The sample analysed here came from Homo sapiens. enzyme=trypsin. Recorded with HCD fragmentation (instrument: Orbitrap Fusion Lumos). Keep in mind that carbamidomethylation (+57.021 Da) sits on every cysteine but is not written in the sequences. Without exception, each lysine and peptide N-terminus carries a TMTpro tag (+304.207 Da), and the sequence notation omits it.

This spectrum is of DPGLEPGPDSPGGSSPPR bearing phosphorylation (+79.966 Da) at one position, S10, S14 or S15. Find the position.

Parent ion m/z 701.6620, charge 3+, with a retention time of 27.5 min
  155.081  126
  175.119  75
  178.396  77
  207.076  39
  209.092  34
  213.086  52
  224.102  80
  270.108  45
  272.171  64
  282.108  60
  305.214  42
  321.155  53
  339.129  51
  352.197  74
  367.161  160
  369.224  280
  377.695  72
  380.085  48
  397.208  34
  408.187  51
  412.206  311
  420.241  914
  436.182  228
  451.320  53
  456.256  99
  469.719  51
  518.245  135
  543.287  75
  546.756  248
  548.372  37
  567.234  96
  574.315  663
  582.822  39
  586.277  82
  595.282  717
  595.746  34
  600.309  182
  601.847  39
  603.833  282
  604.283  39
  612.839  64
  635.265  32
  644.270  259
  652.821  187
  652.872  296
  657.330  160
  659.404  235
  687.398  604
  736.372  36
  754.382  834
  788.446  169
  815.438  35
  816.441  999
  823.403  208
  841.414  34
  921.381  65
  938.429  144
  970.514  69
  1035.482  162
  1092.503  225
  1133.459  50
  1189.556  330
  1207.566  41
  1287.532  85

Supporting ion data: y6 at 600.309, y7 at 657.330 and y8 at 754.382. Fit: S10, not S14. y6 at 600.309, y7 at 657.330 and y8 at 754.382 will fit S10 but will not fit S15. DPGLEPGPDS[+79.9663]PGGSSPPR, modified at S10.

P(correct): 99%
Explained peaks:
816.44: b5
420.24: b1
754.38: y8
595.28: y13-H3PO4^2
574.32: b3
687.40: b4
1189.56: y13-H3PO4
412.21: y9-H3PO4^2
369.22: y3
644.27: y13^2
546.76: y12-H3PO4^2
659.40: a4
1092.50: y12-H3PO4
823.40: y9-H3PO4
600.31: y6
788.45: a5
1035.48: y11-H3PO4
367.16: int(PGPD)
657.33: y7
938.43: y10-H3PO4
518.25: y11-H3PO4^2
155.08: int(PG)
456.26: y4
567.23: y11^2
1287.53: y13
175.12: y1
543.29: y5
352.20: y3-NH3
377.70: y8^2
970.51: b7
921.38: y9
272.17: y2
213.09: int(PD)
469.72: y10-H3PO4^2
1133.46: y11
380.09: int(PDS[+79.9663])
270.11: int(GPD)
305.21: whole tag
736.37: y8-H2O
595.75: y12^2
397.21: int(PGLE)
635.27: y13-H2O^2